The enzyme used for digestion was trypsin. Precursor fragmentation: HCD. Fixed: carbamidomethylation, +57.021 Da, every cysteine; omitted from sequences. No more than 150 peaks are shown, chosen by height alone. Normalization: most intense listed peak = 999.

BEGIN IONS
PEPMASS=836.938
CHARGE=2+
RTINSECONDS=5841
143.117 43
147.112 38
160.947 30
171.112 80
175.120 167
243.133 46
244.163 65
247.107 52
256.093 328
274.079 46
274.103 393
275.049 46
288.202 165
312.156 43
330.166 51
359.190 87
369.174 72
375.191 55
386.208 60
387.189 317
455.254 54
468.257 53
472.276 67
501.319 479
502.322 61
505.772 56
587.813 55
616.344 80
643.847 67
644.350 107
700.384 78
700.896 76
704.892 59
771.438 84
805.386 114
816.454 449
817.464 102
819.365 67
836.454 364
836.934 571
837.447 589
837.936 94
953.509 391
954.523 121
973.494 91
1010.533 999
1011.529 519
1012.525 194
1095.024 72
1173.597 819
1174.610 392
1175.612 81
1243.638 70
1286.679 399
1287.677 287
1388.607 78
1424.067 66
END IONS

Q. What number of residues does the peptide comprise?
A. Its length is 16 residues.

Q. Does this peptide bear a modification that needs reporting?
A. None to report.

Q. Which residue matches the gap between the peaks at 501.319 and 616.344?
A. Observed 115.025, residue mass 115.027, matched to aspartate (D).

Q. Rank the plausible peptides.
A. GSEILYGHSLDIGGVR
Reliability: 0.99

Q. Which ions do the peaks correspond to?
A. 175.120 = y1; 501.319 = y5; 616.344 = y6; 816.454 = y8; 953.509 = y9; 1010.533 = y10; 505.772 = y10^2+; 1173.597 = y11; 1286.679 = y12; 643.847 = y12^2+; 700.384 = y13^2+; 274.103 = b3; 387.189 = b4; 468.257 = y9-H2O^2+; 256.093 = b3-H2O; 369.174 = b4-H2O; 359.190 = a4; 836.934 = precursor^2+; 143.117 = internal-IG-CO; 171.112 = internal-IG; 243.133 = internal-EI; 312.156 = internal-SEI-H2O; 330.166 = internal-SEI; 502.322 = y5 isotope; 817.464 = y8 isotope; 1011.529 = y10 isotope; 1012.525 = y10 2nd isotope; 1174.610 = y11 isotope; 1175.612 = y11 2nd isotope; 1287.677 = y12 isotope

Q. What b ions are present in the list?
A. b3 and b4.